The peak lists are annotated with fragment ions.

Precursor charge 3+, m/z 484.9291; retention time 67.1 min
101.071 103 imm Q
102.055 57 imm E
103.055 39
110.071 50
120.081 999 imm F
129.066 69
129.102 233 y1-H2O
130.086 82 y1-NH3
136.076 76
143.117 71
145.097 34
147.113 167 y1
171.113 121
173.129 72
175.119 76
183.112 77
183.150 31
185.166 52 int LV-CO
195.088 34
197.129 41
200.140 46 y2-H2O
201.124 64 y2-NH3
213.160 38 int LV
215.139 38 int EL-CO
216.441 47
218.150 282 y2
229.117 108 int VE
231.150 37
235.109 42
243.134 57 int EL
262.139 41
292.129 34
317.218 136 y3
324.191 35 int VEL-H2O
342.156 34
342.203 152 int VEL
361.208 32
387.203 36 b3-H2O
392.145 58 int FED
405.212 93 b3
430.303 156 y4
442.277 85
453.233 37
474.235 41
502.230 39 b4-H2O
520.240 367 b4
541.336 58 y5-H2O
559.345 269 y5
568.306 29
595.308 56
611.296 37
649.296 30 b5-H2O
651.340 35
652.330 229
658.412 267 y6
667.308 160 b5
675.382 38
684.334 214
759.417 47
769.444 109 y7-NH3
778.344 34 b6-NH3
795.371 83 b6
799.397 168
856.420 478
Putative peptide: KFEDFQVELVAK
Conf.: very strong
Molecular formula: C68H105N15O20 | Calculated mass: 1451.7660 Da | Precursor mass error: -0.4 ppm | Cleavages seen: 9 of 11 | Measured neutral mass: 1451.765 Da
Likely also present: IGFGSFVDK (2+, m/z 485.26): b2 171.113, y2 262.139, y3 361.208, y5 595.308, y6 652.330, y7 799.397, y8 856.420

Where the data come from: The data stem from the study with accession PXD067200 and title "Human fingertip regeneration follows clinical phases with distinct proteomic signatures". The sample was prepared from Homo sapiens. Sample conditions: material: wound fluid; clinical group: fingertip amputation wound; treatment: silicone finger cap. Proteins were proteolysed with trypsin. Spectra were acquired on Q Exactive HF.